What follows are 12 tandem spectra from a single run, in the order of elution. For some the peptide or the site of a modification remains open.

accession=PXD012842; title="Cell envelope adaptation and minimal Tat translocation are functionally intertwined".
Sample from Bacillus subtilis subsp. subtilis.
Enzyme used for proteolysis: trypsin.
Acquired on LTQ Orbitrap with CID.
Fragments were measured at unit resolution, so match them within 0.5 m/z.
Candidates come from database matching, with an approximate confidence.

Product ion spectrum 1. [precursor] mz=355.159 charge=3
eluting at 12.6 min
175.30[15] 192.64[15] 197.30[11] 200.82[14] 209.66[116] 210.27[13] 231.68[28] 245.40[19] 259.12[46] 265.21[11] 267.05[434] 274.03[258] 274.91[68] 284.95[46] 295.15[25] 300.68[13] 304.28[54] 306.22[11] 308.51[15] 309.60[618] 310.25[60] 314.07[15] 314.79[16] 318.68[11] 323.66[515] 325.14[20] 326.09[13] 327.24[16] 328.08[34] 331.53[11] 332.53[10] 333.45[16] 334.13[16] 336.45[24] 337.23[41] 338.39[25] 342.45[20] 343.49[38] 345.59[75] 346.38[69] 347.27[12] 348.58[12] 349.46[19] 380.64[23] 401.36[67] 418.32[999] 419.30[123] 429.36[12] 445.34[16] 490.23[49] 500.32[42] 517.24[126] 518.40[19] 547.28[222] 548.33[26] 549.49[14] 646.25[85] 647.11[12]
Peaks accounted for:
ion	m/z
y2	304.28
y3	418.32
y3^2	209.66
y4	517.24
y4^2	259.12
b3	490.23
b4	547.28
b4^2	274.03
b5	646.25
b5^2	323.66
y3+i	419.30
y4+i	518.40
b4+i	548.33
b5+i	647.11
Putative peptide: (+42.01)-HM(+15.99)YGVNER [leaning, 80%] / other [doubtful, 20%]

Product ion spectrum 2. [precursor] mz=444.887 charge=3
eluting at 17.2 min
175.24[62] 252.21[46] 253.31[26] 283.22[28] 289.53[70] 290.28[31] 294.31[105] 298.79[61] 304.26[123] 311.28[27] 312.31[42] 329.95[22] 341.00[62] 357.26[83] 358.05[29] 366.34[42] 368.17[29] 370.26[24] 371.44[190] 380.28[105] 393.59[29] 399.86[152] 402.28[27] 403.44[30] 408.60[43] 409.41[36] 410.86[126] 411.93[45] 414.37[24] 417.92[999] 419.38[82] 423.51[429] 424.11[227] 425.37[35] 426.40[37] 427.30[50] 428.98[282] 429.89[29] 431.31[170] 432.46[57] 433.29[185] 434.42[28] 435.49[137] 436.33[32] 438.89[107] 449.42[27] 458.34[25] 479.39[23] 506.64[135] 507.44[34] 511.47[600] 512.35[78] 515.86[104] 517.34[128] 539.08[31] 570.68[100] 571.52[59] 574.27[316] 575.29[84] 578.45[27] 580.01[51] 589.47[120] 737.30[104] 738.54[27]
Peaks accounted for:
ion	m/z
y1	175.24
y2	304.26
y3	417.92
y4	517.34
y5	574.27
y6	737.30
y8^2	511.47
y9^2	589.47
b2	312.31
b5^2	380.28
b2-H2O	294.31
b3-H2O	431.31
b6-H2O^2	399.86
prec-H2O^3	438.89
b3-H2O+i	432.46
y5+i	575.29
Putative peptide: (+42.01)-LRHM(+15.99)YGVNER [fairly confident, 85%] / other [doubtful, 15%]
Intensity explained: 49% | Bond coverage: 8 of 9

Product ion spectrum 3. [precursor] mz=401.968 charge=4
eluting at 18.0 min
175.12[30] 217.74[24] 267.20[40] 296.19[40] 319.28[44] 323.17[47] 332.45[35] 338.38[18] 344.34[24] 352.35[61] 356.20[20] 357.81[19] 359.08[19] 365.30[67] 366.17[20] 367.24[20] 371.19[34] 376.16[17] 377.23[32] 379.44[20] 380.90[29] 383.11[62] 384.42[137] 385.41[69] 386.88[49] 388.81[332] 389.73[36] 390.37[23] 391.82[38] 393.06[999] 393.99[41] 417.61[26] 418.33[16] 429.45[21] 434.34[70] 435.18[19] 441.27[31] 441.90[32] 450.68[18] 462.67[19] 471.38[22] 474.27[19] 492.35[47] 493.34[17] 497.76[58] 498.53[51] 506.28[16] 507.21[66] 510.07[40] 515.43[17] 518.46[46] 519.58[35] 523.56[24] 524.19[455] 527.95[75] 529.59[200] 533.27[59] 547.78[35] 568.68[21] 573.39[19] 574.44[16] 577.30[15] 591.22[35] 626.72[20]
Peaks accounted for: no assignments
Putative peptide: no reliable match

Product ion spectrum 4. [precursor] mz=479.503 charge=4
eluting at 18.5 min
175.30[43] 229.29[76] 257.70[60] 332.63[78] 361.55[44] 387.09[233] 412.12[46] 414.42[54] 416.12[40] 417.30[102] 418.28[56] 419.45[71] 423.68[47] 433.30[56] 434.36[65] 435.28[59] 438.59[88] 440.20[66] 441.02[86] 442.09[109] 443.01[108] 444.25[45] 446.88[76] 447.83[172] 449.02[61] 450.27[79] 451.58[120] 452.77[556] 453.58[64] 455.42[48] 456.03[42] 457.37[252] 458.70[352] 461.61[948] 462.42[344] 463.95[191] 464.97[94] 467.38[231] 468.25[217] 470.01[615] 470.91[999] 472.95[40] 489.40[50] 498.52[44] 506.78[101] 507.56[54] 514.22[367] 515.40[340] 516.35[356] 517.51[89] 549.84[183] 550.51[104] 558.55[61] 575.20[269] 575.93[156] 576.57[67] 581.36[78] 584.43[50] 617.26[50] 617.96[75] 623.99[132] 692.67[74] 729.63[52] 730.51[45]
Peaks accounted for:
ion	m/z
y4	457.37
y5	514.22
y9^2	451.58
y12^2	617.26
y14^3	506.78
y15^3	549.84
b10^2	584.43
b11-H2O^2	623.99
Putative peptide: (+26.02)-ELEKRPYAPGPHGPGQR [doubtful, 30%] / other [leaning, 70%]

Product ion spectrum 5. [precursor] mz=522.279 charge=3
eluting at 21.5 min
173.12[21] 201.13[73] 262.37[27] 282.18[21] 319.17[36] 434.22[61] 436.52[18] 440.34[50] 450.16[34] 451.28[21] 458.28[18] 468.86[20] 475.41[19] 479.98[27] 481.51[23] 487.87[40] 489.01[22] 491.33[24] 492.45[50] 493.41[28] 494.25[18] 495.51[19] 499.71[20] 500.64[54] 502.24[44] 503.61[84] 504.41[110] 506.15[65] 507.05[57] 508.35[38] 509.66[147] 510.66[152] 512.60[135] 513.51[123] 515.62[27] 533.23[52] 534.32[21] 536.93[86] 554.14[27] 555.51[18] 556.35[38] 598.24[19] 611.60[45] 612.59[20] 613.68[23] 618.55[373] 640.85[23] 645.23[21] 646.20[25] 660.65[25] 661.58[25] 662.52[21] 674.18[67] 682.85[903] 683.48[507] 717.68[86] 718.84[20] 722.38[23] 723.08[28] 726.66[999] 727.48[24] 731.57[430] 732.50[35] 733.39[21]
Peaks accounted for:
ion	m/z
y9^2	536.93
y10^2	618.55
y11^2	682.85
y12^2	726.66
b2	201.13
a2	173.12
y12-H2O^2 or y12-NH3^2	717.68
Putative peptide: LSEYGLQLQEKQ(+0.98)K [leaning, 80%] / LSEYGLQLQ(+0.98)EKQK [doubtful, 10%] / LSEYGLQ(+0.98)LQEKQK [doubtful, 5%]
Too few site-determining ions to place the modification firmly.

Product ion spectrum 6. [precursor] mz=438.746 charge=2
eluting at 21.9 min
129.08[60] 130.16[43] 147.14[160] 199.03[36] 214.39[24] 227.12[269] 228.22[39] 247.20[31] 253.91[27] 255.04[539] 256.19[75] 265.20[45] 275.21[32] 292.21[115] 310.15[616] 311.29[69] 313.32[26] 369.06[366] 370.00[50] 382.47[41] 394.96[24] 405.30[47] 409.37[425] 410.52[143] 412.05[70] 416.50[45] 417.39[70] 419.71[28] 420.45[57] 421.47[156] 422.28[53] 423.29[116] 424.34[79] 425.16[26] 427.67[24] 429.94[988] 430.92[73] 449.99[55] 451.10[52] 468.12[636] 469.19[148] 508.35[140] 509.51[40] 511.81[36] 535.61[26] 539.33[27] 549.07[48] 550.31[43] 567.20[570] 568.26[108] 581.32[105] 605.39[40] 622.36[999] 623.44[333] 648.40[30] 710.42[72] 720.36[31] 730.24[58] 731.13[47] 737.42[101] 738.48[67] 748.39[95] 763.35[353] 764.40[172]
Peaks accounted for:
ion	m/z
y1	147.14
y2	310.15
y3	409.37
y4	508.35
y5	622.36
y6	737.42
b2	255.04
b3	369.06
b4	468.12
b5	567.20
b6	730.24
y1-H2O	129.08
y2-H2O	292.21
y5-NH3	605.39
y6-NH3	720.36
a2	227.12
prec-H2O^2	429.94
b3+i	370.00
y3+i	410.52
b4+i	469.19
y4+i	509.51
b5+i	568.26
y5+i	623.44
Putative peptide: (+26.02)-LDNVVYK [fairly confident, 90%]
Intensity explained: 73% | Bond coverage: 6 of 6

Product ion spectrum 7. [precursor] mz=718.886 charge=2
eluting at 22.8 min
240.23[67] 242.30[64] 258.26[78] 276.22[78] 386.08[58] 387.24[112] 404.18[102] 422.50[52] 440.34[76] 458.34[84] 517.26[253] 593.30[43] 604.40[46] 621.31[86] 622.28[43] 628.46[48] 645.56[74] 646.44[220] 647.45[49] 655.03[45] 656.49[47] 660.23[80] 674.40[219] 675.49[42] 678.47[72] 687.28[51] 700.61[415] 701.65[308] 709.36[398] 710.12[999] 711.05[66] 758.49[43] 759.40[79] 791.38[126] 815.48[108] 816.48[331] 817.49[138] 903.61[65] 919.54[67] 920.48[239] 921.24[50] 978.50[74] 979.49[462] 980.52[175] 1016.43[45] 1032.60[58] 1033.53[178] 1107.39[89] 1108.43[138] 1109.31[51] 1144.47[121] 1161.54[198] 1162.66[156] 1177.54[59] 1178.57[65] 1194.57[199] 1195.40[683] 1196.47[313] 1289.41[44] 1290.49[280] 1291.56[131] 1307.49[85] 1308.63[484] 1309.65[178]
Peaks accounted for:
ion	m/z
y2	276.22
y3	404.18
y4	517.26
y6	759.40
y7	816.48
y8	979.49
y9	1108.43
y10	1195.40
y11	1308.63
y11^2	655.03
b4	458.34
b5	621.31
b7	791.38
b8	920.48
b9	1033.53
b10	1161.54
b11	1290.49
y3-H2O	386.08
y10-H2O	1177.54
y10-NH3	1178.57
b4-H2O	440.34
b5-NH3	604.40
b6-H2O	660.23
b9-NH3	1016.43
b10-NH3	1144.47
a5	593.30
y3-NH3 or b7-H2O^2	387.24
prec-H2O^2	710.12
b5+i	622.28
y7+i	817.49
y8+i	980.52
y9+i	1109.31
b10+i	1162.66
y10+i	1196.47
y11+i	1309.65
Putative peptide: KLSEYGLQ(+0.98)LQEK [confident, 99%]
Intensity explained: 67% | Bond coverage: 11 of 11

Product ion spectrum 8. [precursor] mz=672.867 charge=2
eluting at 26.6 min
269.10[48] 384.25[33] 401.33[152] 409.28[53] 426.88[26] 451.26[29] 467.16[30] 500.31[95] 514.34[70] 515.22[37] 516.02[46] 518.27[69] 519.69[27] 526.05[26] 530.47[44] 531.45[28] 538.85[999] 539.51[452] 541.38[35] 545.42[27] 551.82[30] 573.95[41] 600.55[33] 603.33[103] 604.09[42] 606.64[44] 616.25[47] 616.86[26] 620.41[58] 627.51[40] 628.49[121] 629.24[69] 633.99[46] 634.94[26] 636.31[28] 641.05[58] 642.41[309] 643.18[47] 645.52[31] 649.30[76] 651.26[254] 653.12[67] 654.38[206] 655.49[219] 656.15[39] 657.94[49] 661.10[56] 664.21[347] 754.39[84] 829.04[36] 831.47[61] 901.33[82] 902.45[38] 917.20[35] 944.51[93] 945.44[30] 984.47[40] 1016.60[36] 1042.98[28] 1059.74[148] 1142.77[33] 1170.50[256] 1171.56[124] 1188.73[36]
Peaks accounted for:
ion	m/z
y3	401.33
y4	514.34
y9^2	538.85
y10^2	603.33
b2	269.10
b7	831.47
b8	944.51
b10	1170.50
y3-NH3	384.25
y6-NH3	754.39
y10-NH3	1188.73
b4-H2O	409.28
prec-H2O^2	664.21
b8+i	945.44
b10+i	1171.56
Putative peptide: (+26.02)-LEGTFTRLPER [fairly confident, 85%] / other [doubtful, 15%]
Intensity explained: 41% | Bond coverage: 5 of 10

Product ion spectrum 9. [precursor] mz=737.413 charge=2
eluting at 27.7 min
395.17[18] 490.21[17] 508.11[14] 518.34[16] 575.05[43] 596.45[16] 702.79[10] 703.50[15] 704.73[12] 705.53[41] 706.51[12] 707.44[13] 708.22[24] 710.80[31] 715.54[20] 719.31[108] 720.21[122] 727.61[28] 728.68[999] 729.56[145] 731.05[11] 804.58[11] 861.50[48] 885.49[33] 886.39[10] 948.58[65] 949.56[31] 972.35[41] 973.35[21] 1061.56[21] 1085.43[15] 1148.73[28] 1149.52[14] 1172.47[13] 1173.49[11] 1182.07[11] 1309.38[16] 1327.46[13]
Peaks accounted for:
ion	m/z
y4	518.34
y8	861.50
y9	948.58
y10	1061.56
y11	1148.73
y11^2	575.05
prec-H2O^2	728.68
y9+i	949.56
Putative peptide: (+42.01)-LGISLSGTGKELEK [leaning, 80%] / other [doubtful, 20%]

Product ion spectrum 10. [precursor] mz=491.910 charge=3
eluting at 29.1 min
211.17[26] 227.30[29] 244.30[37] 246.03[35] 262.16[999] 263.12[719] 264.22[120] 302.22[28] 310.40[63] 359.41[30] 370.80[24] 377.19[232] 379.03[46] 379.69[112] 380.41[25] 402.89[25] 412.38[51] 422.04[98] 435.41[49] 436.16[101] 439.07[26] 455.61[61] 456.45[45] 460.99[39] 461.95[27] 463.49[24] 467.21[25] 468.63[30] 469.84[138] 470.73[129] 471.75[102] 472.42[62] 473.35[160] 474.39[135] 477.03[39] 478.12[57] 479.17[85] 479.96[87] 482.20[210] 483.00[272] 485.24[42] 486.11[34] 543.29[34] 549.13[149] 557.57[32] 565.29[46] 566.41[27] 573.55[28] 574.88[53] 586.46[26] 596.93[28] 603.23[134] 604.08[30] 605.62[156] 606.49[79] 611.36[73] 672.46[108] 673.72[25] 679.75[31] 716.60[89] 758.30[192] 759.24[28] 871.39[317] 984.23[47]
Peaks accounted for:
ion	m/z
y2	262.16
y3	377.19
y5	603.23
y5^2	302.22
b6	758.30
b6^2	379.69
b7	871.39
b7^2	436.16
b9^2	549.13
y5+i	604.08
b6+i	759.24
Putative peptide: (+42.01)-HGENFMILLDSR [fairly confident, 85%] / other [doubtful, 15%]
Intensity explained: 36% | Bond coverage: 4 of 11

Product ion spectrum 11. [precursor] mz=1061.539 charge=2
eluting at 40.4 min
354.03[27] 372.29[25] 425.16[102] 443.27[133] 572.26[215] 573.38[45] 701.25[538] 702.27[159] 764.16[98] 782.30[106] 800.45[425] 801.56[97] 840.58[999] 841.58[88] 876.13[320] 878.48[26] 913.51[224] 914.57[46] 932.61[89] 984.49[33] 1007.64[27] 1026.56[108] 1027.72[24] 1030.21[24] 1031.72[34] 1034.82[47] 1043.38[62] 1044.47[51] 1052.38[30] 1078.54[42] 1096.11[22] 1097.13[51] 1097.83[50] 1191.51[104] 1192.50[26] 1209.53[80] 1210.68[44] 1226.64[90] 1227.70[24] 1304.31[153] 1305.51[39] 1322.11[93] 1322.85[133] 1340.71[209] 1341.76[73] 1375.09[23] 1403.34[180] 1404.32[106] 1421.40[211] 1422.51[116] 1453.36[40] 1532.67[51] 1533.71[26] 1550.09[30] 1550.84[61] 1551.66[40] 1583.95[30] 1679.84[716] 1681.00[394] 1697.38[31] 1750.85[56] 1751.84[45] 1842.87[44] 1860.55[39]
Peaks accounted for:
ion	m/z
y4	572.26
y5	701.25
y6	800.45
y7	913.51
y8	1026.56
y10	1226.64
y11	1340.71
y14	1679.84
y14^2	840.58
y15	1750.85
y15^2	876.13
y16^2	932.61
b3	372.29
b4	443.27
b7	782.30
b11	1209.53
b12	1322.85
b14	1550.84
b3-H2O	354.03
b7-H2O	764.16
b8-H2O	878.48
b9-H2O	1007.64
b10-H2O	1078.54
b11-H2O	1191.51
b14-H2O	1532.67
b16-H2O	1842.87
y3 or b4-H2O	425.16
y4+i	573.38
y5+i	702.27
y6+i	801.56
y7+i	914.57
y8+i	1027.72
b11+i	1210.68
y10+i	1227.70
y11+i	1341.76
b14+i	1551.66
y14+i	1681.00
y15+i	1751.84
Putative peptide: (+42.01)-SELAPEINEALIVEFYSR [leaning, 70%] / other [doubtful, 30%]

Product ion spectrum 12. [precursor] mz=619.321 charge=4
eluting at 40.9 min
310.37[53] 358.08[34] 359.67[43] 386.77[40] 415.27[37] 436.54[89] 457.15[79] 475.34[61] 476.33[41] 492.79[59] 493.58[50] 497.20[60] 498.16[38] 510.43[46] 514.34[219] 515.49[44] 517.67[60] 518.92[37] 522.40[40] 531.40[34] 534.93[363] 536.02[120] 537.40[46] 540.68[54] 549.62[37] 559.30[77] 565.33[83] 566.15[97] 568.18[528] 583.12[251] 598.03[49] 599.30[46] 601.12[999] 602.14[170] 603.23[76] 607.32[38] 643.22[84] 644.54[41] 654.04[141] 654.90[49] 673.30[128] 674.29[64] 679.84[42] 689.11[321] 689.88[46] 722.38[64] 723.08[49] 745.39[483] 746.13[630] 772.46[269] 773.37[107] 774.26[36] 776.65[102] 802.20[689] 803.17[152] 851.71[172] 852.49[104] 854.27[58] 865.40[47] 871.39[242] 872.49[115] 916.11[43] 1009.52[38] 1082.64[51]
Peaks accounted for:
ion	m/z
y4	514.34
y5	643.22
y6	772.46
y7	871.39
y7^2	436.54
b11^2	607.32
b12^2	689.11
b14^2	802.20
b14^3	534.93
b15^2	851.71
b15^3	568.18
b16^2	916.11
b17^3	654.04
b6-NH3 or b18^3	673.30
b20^3 or y20-H2O^3	776.65
y4+i	515.49
y6+i	773.37
y7+i	872.49
Putative peptide: KVVFESHASDIYLIVEEGFYK isolated at M+1 [confident, 99%]
Intensity explained: 43% | Bond coverage: 6 of 20